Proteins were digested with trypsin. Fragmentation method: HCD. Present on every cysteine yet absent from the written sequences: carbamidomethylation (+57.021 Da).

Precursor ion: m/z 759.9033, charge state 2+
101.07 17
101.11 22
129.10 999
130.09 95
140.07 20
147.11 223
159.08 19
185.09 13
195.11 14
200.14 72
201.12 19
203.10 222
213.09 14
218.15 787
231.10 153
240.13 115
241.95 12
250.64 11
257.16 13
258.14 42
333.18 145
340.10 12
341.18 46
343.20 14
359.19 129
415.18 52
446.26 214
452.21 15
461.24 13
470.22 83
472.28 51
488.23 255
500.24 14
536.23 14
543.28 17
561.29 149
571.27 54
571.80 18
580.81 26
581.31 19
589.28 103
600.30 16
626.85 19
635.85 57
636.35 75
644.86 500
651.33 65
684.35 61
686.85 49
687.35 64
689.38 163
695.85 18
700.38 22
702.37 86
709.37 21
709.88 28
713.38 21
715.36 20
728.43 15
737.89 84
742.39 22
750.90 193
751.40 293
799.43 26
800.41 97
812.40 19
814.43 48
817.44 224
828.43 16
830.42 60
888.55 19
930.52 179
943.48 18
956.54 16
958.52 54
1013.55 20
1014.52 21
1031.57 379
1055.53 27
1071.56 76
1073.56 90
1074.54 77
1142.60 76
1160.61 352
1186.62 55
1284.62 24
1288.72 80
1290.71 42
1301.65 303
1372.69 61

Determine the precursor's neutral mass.
Result 1517.792 Da; calc: (m/z − 1.00728) × 2.

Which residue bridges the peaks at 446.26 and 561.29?
The spacing of 115.03 matches aspartate (D), whose residue mass is 115.03.

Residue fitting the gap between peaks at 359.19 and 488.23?
The difference is 129.04, which corresponds to glutamate (E), residue mass 129.04.

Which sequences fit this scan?
1. TEKETIQKDLDAK: 99%

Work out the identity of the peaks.
147.11,y1 +K
218.15,y2 +A
333.18,y3 +D
446.26,y4 +L
561.29,y5 +D
689.38,y6 +K
817.44,y7 +Q
930.52,y8 +I
1031.57,y9 +T
1160.61,y10 +E
580.81,y10^2
1288.72,y11 +K
644.86,y11^2
709.37,y12^2 +E
231.10,b2 +TE
359.19,b3 +K
488.23,b4 +E
589.28,b5 +T
702.37,b6 +I
830.42,b7 +Q
958.52,b8 +K
1301.65,b11 +DLD
651.33,b11^2
1372.69,b12 +A
686.85,b12^2
129.10,y1-18
130.09,y1-17
200.14,y2-18
201.12,y2-17
543.28,y5-18
799.43,y7-18
800.41,y7-17
1013.55,y9-18
1142.60,y10-18
571.80,y10-18^2
635.85,y11-18^2
636.35,y11-17^2
213.09,b2-18
341.18,b3-18
470.22,b4-18
571.27,b5-18
684.35,b6-18
1055.53,b9-18
1284.62,b11-17
203.10,a2
750.90,prec-18^2
240.13,int. EK-18
257.16,int. QK
258.14,int. EK
343.20,int. TIQ
415.18,int. DLDA
472.28,int. KETI
101.07,Imm-Q
101.11,Imm-K
687.35,b12^2 M+1
709.88,y12^2 M+1
751.40,prec-18^2 M+1

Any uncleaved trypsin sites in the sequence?
2 altogether: after K3 and K8.

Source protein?
Nucleoprotein TPR (TPR, P12270), residues 1408 to 1420.

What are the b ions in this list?
b2, b3, b4, b5, b6, b7, b8, b11 and b12.

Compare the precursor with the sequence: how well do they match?
The computed m/z is 759.9041; the error is therefore -1.1 ppm.